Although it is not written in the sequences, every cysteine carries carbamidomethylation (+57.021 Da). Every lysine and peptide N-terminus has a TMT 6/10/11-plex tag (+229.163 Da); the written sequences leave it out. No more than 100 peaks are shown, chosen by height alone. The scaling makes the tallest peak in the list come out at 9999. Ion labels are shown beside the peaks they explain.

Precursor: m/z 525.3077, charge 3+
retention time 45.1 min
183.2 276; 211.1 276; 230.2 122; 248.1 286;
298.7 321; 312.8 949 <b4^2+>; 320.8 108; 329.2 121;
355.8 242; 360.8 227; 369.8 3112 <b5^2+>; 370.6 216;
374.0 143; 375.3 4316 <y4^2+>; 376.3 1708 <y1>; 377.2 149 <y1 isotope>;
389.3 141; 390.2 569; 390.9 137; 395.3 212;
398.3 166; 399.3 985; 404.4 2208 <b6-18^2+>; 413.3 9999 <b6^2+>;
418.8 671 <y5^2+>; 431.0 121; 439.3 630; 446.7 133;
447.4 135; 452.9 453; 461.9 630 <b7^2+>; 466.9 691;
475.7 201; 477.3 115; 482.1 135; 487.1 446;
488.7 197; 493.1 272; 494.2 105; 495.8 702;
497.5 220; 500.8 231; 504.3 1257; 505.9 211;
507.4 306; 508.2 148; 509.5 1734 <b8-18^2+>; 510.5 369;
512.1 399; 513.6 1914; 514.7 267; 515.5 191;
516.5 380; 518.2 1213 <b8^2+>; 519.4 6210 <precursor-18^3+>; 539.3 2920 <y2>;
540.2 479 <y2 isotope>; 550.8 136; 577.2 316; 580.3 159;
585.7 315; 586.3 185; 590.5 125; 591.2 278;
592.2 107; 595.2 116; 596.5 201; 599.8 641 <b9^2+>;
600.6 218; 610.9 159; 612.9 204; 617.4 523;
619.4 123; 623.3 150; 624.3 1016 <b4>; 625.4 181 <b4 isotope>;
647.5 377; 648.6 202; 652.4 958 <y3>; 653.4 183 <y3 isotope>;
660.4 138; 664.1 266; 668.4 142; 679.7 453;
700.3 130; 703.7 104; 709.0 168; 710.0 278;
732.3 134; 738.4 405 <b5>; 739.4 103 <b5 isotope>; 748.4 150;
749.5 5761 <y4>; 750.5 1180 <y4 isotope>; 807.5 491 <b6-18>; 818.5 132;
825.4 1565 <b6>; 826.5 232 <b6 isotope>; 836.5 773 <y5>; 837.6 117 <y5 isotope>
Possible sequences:
1. VTGHNSPLYK - secure, 99%
Chemical formula: C66[13C]8H118N16[15N]2O19
Calculated monoisotopic mass: 1572.9030 Da
Precursor error: -1.1 ppm
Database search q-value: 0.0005
Protein's organism: Homo sapiens
Precursor neutral mass: 1572.901 Da

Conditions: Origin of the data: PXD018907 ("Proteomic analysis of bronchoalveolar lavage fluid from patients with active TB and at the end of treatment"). Source species: Homo sapiens. Conditions of this sample: material: bronchoalveolar lavage fluid supernatant; mixed groups: active TB pretreatment and end of treatment in one TMT set; extract: albumin and IgG depleted, C18 StageTip fractionated peptides; fraction: fraction 9. The protease used was trypsin. Instrument = Orbitrap Fusion Lumos; fragmentation = CID. Fragment masses are of low resolution, good to about 0.5 m/z.